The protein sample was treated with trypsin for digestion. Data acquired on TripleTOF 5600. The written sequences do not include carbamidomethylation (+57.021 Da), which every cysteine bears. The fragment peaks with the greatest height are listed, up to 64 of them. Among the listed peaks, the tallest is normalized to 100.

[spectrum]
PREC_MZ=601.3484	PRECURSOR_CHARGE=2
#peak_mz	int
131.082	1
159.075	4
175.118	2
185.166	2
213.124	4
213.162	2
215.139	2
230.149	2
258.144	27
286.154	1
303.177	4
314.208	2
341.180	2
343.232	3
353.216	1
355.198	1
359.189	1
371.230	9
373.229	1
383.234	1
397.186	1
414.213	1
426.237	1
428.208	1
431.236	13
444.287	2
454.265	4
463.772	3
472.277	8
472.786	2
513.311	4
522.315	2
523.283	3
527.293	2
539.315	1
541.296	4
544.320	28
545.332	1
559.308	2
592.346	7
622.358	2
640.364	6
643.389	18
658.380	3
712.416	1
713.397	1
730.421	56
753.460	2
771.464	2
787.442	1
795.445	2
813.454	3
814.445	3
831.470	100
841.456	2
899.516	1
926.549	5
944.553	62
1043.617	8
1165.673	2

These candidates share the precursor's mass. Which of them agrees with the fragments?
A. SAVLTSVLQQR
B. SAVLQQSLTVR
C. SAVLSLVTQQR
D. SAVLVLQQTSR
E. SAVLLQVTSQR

Final answer: A, SAVLTSVLQQR.

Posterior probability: 0.99
Ion assignments:
- y7, 831.470
- y8, 944.553
- y6, 730.421
- y4, 544.320
- b3, 258.144
- y5, 643.389
- y3, 431.236
- b4, 371.230
- b5, 472.277
- y9, 1043.617
- precursor-H2O²⁺, 592.346
- b7-H2O, 640.364
- y8-H2O, 926.549
- y2, 303.177
- b6-H2O, 541.296
- y9-H2O²⁺, 513.311
- b2, 159.075
- b5-H2O, 454.265
- y7-NH3, 814.445
- y7-H2O, 813.454
- y8-H2O²⁺, 463.772
- a4, 343.232
- b7, 658.380
- y8²⁺, 472.786
- a3, 230.149
- int. LT, 215.139
- y4-NH3, 527.293
- b8, 771.464
- b6, 559.308
- y9²⁺, 522.315
- y1, 175.118
- b8-H2O, 753.460
- int. VLT, 314.208
- y6-H2O, 712.416
- y3-NH3, 414.213
- a2, 131.082
- y2-NH3, 286.154
- y6-NH3, 713.397
- b9, 899.516
- b4-H2O, 353.216